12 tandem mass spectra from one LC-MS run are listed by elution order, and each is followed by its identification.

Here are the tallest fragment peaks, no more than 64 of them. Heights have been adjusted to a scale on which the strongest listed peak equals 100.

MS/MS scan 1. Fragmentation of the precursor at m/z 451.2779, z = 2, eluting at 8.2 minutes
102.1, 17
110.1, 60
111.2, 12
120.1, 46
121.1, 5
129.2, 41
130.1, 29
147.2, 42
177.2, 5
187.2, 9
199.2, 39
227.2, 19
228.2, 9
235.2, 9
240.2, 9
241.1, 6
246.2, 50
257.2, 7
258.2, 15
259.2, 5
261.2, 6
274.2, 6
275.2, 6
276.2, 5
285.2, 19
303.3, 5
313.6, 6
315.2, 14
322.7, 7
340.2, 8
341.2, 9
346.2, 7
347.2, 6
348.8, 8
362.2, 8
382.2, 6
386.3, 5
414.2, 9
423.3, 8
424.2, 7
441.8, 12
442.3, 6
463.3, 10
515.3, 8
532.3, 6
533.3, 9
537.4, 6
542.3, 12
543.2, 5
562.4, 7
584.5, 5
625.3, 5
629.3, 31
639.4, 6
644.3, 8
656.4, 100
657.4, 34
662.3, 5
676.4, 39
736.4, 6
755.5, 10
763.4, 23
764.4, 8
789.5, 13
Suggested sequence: RAVTLDVK
ID confidence: good
Other possibilities: none
Fragment assignments: 656.4 b6 | 246.2 y2 | 147.2 y1 | 129.2 a1 | 657.4 b6 iso1 | 755.5 b7 | 639.4 b6-NH3

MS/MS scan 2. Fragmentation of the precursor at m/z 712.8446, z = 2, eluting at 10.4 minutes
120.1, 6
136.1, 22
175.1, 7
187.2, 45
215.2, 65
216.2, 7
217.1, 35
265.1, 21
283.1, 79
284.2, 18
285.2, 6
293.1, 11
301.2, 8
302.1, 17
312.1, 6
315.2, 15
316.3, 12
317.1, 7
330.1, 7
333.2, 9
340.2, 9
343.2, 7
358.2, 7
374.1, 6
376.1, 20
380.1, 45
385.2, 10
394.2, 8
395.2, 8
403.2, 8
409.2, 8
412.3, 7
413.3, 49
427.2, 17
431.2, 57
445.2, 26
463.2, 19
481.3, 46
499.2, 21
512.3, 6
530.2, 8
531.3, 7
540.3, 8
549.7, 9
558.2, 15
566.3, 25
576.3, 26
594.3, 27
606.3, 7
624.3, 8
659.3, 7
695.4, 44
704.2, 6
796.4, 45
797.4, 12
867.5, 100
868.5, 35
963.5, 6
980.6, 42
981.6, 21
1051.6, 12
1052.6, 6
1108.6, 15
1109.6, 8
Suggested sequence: GGDSGAIATANYTAR
ID confidence: firm
Other possibilities: none
Fragment assignments: 867.5 y8 | 796.4 y7 | 695.4 y6 | 980.6 y9 | 868.5 y8 iso1 | 445.2 b6 | 136.1 imm Y | 981.6 y9 iso1 | 427.2 b6-H2O | 1108.6 y11 | 558.2 b7 | 1051.6 y10 | 797.4 y7 iso1 | 1109.6 y11 iso1 | 624.3 y5 | 530.2 a7 | 540.3 b7-H2O | 175.1 y1 | 330.1 y3-NH3 | 317.1 b4 | 606.3 y5-H2O | 963.5 y9-NH3 | 374.1 b5 | 1052.6 y10 iso1

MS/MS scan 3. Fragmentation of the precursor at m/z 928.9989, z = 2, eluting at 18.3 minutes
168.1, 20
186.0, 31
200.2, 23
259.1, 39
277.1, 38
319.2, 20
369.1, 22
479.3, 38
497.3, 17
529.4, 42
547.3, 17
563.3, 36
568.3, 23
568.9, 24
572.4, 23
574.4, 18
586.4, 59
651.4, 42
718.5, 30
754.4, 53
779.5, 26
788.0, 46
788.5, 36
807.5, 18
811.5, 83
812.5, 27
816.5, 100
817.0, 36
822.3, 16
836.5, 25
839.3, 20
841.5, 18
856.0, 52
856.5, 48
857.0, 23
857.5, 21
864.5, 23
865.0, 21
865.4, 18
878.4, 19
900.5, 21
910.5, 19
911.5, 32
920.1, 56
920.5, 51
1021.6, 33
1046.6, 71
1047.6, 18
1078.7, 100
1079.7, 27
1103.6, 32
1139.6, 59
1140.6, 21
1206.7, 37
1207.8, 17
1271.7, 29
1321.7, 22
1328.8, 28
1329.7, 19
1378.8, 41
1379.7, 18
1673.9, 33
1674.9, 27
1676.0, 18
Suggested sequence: GPAGPVGDKGPIGPAGPLGDK
ID confidence: firm
Other possibilities: none
Fragment assignments: 1078.7 y12 | 816.5 y18++ | 811.5 y9 | 1046.6 b12 | 586.4 y6 | 920.1 p-H2O++ | 754.4 y8 | 856.0 b20++ | 788.0 y17++ | 651.4 b8 | 529.4 y5 | 1378.8 y15 | 479.3 b6 | 1206.7 y13 | 1021.6 y11 | 1103.6 b13 | 1271.7 b15 | 1328.8 b16 | 1079.7 y12 iso1 | 812.5 y9 iso1 | 779.5 b9 | 836.5 b10 | 568.3 y6-H2O | 1321.7 y14 | 900.5 y20++ | 319.2 y3 | 1329.7 b16 iso1 | 1047.6 b12 iso1 | 1379.7 y15 iso1 | 807.5 y18-H2O++ | 1207.8 y13 iso1

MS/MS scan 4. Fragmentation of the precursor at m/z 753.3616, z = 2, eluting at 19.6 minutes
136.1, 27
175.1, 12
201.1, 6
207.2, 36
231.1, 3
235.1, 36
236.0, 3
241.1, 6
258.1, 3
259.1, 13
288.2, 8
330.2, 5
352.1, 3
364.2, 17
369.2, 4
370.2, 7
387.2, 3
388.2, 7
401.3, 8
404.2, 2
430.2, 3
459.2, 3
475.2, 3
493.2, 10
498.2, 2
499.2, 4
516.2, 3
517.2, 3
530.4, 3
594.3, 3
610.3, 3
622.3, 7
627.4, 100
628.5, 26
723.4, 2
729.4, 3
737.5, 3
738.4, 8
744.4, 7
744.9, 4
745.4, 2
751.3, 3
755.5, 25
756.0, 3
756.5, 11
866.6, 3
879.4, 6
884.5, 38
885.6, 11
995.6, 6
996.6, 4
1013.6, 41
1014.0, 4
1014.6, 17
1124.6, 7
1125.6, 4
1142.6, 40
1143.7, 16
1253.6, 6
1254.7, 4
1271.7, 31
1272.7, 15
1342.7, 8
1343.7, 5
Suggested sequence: YAEEEEQPELLR
ID confidence: firm
Other possibilities: none
Fragment assignments: 627.4 y5 | 1013.6 y8 | 1142.6 y9 | 884.5 y7 | 235.1 b2 | 207.2 a2 | 1271.7 y10 | 628.5 y5 iso1 | 755.5 y6 | 364.2 b3 | 1143.7 y9 iso1 | 1272.7 y10 iso1 | 175.1 y1 | 885.6 y7 iso1 | 493.2 b4 | 738.4 y6-NH3 | 401.3 y3 | 1342.7 y11 | 288.2 y2 | 1124.6 y9-H2O | 744.4 p-H2O++ | 622.3 b5 | 1253.6 y10-H2O | 995.6 y8-H2O | 879.4 b7 | 1343.7 y11 iso1 | 610.3 y5-NH3 | 594.3 a5 | 751.3 b6 | 475.2 b4-H2O | 737.5 y6-H2O | 530.4 y4 | 866.6 y7-H2O | 723.4 a6

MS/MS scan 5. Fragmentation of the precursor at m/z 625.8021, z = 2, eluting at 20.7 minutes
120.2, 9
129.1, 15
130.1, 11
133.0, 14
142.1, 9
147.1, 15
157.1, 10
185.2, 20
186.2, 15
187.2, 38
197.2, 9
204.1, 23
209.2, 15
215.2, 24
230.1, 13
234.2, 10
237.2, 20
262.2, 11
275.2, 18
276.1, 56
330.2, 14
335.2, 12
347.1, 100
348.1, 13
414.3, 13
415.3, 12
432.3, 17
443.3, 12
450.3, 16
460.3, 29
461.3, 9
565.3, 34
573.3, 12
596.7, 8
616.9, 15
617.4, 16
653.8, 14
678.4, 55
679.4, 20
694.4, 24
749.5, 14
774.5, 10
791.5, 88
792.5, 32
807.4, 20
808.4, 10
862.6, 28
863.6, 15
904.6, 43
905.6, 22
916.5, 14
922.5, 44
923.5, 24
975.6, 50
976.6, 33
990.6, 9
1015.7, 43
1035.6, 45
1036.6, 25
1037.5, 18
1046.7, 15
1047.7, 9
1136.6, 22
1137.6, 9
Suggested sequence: C(+57.02)DALLLDDTSK
ID confidence: firm
Other possibilities: none
Fragment assignments: 347.1 b3 | 791.5 y7 | 276.1 b2 | 678.4 y6 | 975.6 y9 | 904.6 y8 | 565.3 y5 | 976.6 y9 iso1 | 792.5 y7 iso1 | 460.3 b4 | 905.6 y8 iso1 | 679.4 y6 iso1 | 432.3 a4 or y4-H2O | 450.3 y4 | 129.1 y1-H2O | 147.1 y1 | 616.9 p-H2O++ | 133.0 a1 | 916.5 b8 | 573.3 b5 | 335.2 y3 | 774.5 y7-NH3 | 234.2 y2 | 461.3 b4 iso1

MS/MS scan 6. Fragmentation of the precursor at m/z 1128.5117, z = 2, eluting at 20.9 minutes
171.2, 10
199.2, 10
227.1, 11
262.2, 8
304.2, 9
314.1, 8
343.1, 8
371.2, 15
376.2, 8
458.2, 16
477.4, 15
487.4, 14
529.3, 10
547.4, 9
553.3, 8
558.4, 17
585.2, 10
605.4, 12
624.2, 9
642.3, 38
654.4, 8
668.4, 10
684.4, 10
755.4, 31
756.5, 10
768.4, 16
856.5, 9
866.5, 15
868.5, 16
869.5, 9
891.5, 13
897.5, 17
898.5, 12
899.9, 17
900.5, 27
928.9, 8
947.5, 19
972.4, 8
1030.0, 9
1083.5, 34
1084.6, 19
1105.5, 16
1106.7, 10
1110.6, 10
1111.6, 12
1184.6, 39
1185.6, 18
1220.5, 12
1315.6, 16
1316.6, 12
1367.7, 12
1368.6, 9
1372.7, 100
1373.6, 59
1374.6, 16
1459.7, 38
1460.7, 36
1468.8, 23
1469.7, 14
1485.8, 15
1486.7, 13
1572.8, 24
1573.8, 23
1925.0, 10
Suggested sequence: VVDSGPESLGMTGEEYQTNSR
ID confidence: firm
Other possibilities: none
Fragment assignments: 1372.7 y12 | 1373.6 y12 iso1 | 1184.6 y10 | 1083.5 y9 | 1572.8 y14 | 1573.8 y14 iso1 | 1468.8 y13-NH3 | 1084.6 y9 iso1 | 1185.6 y10 iso1 | 899.9 y16++ | 897.5 y7 | 458.2 b5 | 768.4 y6 | 1315.6 y11 | 1485.8 y13 | 477.4 y4 | 866.5 b9-H2O | 1469.7 y13-NH3 iso1 | 1486.7 y13 iso1 | 1316.6 y11 iso1 | 898.5 y7 iso1 | 605.4 y5 | 171.2 a2 | 199.2 b2 | 684.4 b7 | 1925.0 y18-H2O | 856.5 a9 | 376.2 y3 | 262.2 y2 | 314.1 b3 | 928.9 y17++

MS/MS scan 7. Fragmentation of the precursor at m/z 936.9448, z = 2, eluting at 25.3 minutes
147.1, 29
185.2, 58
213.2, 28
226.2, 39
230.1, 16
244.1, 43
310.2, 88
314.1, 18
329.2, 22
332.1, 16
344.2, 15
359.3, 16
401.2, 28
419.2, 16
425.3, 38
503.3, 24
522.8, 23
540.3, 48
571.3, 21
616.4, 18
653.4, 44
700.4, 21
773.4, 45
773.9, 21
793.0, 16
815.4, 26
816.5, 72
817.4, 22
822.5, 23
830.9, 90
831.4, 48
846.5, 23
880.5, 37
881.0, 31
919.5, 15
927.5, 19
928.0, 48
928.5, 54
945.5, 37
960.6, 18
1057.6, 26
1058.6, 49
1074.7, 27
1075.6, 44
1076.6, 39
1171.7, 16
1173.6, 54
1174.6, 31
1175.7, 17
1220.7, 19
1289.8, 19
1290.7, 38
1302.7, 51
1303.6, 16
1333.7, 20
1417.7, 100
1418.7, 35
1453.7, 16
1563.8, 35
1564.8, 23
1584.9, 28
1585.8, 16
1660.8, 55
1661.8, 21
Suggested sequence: IVDKDEDLEYLDDYK
ID confidence: firm
Other possibilities: none
Fragment assignments: 1417.7 y11 | 830.9 y13++ | 310.2 y2 | 816.5 y6 | 185.2 a2 | 1660.8 y13 | 1173.6 y9 | 1302.7 y10 | 1058.6 y8 | 928.0 p-H2O++ | 540.3 y4 | 773.4 y12++ | 653.4 y5 | 425.3 y3 | 880.5 y14++ | 945.5 y7 | 1418.7 y11 iso1 | 1563.8 b13 | 1174.6 y9 iso1 | 147.1 y1 | 213.2 b2 | 1057.6 b9 | 815.4 b7 | 1564.8 b13 iso1 | 817.4 y6 iso1 | 700.4 b6 | 571.3 b5 | 1661.8 y13 iso1 | 1333.7 b11 | 927.5 y7-H2O | 1220.7 b10 | 1303.6 y10 iso1

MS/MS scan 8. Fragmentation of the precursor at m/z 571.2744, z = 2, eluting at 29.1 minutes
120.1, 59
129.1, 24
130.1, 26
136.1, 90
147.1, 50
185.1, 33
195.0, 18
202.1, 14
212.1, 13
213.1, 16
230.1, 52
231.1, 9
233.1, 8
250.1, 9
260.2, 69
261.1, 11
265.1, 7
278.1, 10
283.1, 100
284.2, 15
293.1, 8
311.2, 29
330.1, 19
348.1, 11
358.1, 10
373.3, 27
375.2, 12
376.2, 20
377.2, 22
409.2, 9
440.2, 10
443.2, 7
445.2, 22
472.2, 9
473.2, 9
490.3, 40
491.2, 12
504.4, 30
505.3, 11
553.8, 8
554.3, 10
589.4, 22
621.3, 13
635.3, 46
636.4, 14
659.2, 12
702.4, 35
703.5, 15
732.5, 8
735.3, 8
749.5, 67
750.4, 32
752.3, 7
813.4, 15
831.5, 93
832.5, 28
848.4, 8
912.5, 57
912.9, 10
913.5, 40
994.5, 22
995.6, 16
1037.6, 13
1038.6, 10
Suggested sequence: DNYNMMLLK
ID confidence: firm
Other possibilities: none
Fragment assignments: 136.1 imm Y | 260.2 y2 | 749.5 y6 | 912.5 y7 | 230.1 b2 | 147.1 y1 | 635.3 y5 | 750.4 y6 iso1 | 504.4 y4 | 373.3 y3 | 130.1 y1-NH3 | 129.1 y1-H2O | 376.2 b3-NH3 | 213.1 b2-NH3 | 636.4 y5 iso1 | 202.1 a2 | 212.1 b2-H2O | 621.3 b5-NH3 | 375.2 b3-H2O or y6++ | 505.3 y4 iso1 | 752.3 b6-NH3

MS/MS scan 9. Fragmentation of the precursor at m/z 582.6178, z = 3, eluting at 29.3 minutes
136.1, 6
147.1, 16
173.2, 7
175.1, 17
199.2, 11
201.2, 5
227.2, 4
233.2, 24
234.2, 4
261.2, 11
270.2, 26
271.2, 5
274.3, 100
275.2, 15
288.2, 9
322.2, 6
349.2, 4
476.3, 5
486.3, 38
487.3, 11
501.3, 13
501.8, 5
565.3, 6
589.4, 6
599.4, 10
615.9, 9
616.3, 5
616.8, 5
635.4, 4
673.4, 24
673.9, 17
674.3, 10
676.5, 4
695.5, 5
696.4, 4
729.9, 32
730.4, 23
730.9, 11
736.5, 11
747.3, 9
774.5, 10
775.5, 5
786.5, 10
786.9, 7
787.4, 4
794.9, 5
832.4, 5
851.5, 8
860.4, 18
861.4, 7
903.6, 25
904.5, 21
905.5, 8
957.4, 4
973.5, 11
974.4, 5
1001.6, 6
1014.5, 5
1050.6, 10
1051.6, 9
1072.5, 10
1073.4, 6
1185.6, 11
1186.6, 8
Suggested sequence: SSLLDTDYDHIPDVR
ID confidence: firm
Other possibilities: none
Fragment assignments: 274.3 y2 | 486.3 y4 | 729.9 y12++ | 270.2 b3-H2O | 673.4 y11++ | 175.1 b2 or y1 | 147.1 a2 | 487.3 y4 iso1 | 736.5 y6 | 786.5 y13++ or b14++ | 599.4 y5 | 288.2 b3 | 615.9 y10++ | 851.5 y7 | 136.1 imm Y | 1014.5 y8

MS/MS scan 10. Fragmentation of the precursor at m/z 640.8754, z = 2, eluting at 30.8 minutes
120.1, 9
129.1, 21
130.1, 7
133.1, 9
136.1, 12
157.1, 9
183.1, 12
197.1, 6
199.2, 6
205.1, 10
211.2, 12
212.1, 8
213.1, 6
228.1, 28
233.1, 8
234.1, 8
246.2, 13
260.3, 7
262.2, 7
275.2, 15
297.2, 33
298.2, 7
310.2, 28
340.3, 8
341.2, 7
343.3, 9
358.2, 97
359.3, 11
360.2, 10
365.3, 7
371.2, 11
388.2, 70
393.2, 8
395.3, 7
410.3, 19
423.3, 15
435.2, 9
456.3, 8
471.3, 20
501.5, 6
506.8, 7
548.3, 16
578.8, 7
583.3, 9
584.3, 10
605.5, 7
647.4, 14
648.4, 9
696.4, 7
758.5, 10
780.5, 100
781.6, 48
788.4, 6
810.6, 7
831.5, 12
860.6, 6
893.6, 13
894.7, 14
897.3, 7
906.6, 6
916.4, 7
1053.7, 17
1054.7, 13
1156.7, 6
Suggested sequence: LNC(+57.02)LPVLIPNK
ID confidence: firm
Other possibilities: none
Fragment assignments: 780.5 y7 | 358.2 y3 | 388.2 b3 | 781.6 y7 iso1 | 228.1 b2 | 129.1 y1-H2O | 471.3 y4 | 1053.7 y9 | 893.6 y8 | 1054.7 y9 iso1 | 211.2 b2-NH3 | 359.3 y3 iso1 | 371.2 b3-NH3 | 584.3 y5 or y10++ | 340.3 y3-H2O | 810.6 b7 | 906.6 b8-NH3

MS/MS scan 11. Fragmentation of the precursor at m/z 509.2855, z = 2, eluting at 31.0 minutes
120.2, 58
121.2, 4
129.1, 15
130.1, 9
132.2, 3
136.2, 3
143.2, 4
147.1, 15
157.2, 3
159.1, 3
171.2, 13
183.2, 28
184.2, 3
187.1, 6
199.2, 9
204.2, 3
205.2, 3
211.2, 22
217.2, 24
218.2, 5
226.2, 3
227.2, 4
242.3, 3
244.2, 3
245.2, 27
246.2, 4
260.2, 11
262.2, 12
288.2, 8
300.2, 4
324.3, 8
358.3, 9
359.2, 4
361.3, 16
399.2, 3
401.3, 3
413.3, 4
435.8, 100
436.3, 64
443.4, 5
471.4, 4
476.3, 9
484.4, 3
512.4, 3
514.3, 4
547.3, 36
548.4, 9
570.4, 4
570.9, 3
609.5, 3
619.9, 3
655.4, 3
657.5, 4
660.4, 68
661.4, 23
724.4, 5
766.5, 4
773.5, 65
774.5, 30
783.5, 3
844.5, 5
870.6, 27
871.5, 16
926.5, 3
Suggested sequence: FPLLADVDK
ID confidence: firm
Other possibilities: none
Fragment assignments: 435.8 y8++ | 660.4 y6 | 773.5 y7 | 547.3 y5 | 774.5 y7 iso1 | 245.2 b2 | 870.6 y8 | 217.2 a2 | 661.4 y6 iso1 | 361.3 y3 | 871.5 b8 | 129.1 y1-H2O | 147.1 y1 | 262.2 y2 | 548.4 y5 iso1 | 358.3 b3 | 476.3 y4 | 443.4 a4 | 657.5 b6 | 227.2 b2-H2O | 471.4 b4 | 244.2 y2-H2O

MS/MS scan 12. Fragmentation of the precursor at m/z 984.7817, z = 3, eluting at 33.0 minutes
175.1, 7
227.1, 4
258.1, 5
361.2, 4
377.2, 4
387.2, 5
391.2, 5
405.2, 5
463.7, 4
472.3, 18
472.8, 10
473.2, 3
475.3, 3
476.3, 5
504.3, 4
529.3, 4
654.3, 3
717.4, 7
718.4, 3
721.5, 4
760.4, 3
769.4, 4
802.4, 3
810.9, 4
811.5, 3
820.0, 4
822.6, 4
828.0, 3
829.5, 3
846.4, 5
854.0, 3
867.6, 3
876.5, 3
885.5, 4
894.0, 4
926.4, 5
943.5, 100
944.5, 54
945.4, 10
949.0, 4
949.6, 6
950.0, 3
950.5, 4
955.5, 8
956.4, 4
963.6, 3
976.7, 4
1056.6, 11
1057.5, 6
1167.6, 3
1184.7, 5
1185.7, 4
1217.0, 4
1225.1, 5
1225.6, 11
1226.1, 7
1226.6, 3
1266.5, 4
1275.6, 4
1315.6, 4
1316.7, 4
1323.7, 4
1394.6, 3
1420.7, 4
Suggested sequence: IGSFVTDENGHFMTTMQIPENQNADR
ID confidence: firm
Other possibilities: none
Fragment assignments: 943.5 y8 | 944.5 y8 iso1 | 472.3 y8++ | 1056.6 y9 | 717.4 y6 | 175.1 y1 | 1057.5 y9 iso1 | 1184.7 y10 | 1225.1 y21++ | 926.4 y8-NH3 | 258.1 b3 | 476.3 a5 | 846.4 y7 | 405.2 b4 | 387.2 b4-H2O | 949.0 b17++ | 1185.7 y10 iso1 | 504.3 b5 | 377.2 a4 | 1315.6 y11 | 361.2 y3 | 963.6 b9 | 1167.6 y10-NH3 | 475.3 y4

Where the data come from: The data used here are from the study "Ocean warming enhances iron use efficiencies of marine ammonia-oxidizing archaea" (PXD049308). Source organism: Nitrosopumilus maritimus SCM1. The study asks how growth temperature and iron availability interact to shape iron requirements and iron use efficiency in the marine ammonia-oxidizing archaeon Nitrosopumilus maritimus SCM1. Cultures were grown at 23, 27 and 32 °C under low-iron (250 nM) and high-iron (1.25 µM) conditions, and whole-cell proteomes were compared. Sample conditions: strain: SCM1; material: whole cells; medium: trace metal clean medium with 1 mM ammonia. Enzymatic digestion was performed using trypsin. Run on Orbitrap Fusion. Low-resolution MS/MS; allow 0.5 m/z on fragment masses.